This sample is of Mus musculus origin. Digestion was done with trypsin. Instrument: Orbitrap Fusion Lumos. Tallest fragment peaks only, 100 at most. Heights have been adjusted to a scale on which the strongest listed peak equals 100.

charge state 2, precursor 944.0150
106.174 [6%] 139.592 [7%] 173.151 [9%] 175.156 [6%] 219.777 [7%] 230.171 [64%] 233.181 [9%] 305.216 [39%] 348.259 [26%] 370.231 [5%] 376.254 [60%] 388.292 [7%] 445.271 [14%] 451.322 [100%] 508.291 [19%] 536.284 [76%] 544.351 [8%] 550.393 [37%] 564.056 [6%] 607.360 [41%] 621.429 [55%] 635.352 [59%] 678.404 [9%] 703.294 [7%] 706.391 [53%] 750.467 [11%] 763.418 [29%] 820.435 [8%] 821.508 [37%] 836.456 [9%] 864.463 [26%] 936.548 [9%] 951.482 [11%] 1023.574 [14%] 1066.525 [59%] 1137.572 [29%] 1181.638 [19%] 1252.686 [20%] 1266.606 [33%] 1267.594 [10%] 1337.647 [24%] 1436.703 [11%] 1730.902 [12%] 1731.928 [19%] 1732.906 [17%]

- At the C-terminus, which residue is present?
  Residue: lysine (K).

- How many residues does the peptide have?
  It has 13 residues.

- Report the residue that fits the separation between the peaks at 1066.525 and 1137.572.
  The match is alanine (A): gap 71.047, residue mass 71.037.

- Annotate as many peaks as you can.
  305.216 -> intact tag; 348.259 -> a1; 376.254 -> b1; 451.322 -> y1; 508.291 -> a2; 536.284 -> b2; 550.393 -> y2; 607.360 -> a3; 621.429 -> y3; 635.352 -> b3; 706.391 -> b4; 750.467 -> y4; 763.418 -> b5; 821.508 -> y5; 864.463 -> b6; 936.548 -> y6; 951.482 -> b7; 1023.574 -> y7; 1066.525 -> b8; 1137.572 -> b9; 1181.638 -> y9; 1252.686 -> y10; 1266.606 -> b10; 1337.647 -> b11; 1436.703 -> b12

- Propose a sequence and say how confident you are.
  (+304.21)-AC(+57.02)VAGTSDAEAVK(+304.21) (99%)